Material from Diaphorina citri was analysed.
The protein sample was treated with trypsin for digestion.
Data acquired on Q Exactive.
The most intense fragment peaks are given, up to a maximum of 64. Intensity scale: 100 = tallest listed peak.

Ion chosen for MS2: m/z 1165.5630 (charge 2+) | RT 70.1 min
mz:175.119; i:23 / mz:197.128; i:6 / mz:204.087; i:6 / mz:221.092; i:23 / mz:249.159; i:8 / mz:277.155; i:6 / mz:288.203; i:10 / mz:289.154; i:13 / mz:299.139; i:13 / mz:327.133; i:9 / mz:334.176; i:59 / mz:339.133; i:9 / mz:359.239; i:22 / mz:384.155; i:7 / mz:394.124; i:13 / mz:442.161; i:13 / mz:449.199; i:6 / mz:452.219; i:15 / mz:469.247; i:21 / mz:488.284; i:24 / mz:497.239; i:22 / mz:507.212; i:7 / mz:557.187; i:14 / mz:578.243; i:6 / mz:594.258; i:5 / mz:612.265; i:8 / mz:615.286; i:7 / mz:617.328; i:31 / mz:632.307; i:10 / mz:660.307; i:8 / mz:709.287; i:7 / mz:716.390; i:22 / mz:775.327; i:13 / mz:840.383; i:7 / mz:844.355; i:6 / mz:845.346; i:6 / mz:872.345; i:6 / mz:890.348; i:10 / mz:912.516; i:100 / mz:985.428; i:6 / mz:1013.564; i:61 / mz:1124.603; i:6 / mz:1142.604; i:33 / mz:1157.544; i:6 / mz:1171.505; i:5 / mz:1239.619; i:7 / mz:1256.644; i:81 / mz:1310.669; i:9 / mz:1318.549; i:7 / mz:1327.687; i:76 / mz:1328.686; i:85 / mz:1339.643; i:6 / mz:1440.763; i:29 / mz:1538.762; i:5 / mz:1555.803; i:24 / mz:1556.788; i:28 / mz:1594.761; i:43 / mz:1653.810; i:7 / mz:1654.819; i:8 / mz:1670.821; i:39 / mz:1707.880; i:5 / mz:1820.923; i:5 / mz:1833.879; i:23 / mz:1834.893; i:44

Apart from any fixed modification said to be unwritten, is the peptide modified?
No reportable modification.

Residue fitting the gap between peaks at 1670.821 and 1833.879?
Gap: 163.058 | Match: tyrosine (Y) | Residue mass: 163.063

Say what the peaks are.
175.119 y1
197.128 int(PV)
221.092 b2
249.159 int(LY-28)
277.155 int(LY)
288.203 y2
299.139 int(YY-28)
327.133 int(YY)
334.176 b3
359.239 y3
394.124 int(YDD)
442.161 int(YYD)
469.247 a4
488.284 y4
497.239 b4
507.212 int(YDDL)
557.187 int(YYDD)
617.328 y5
632.307 a5
660.307 b5
716.390 y6
775.327 b6
872.345 b7-18
890.348 b7
912.516 y8
985.428 b8-18
1013.564 y9
1124.603 y10-18
1142.604 y10
1171.505 b10-17
1239.619 y11-17
1256.644 y11
1310.669 y12-17
1327.687 y12
1328.686 y12 13C
1440.763 y13
1538.762 y14-17
1555.803 y14
1653.810 y15-17
1654.819 y15-17 13C
1670.821 y15
1833.879 y16
1834.893 y16 13C

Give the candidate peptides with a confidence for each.
YGLYYDDLANETPVVEEALR (firm)

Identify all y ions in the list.
y1, y2, y3, y4, y5, y6, y8, y9, y10, y11, y12, y13, y14, y15 and y16.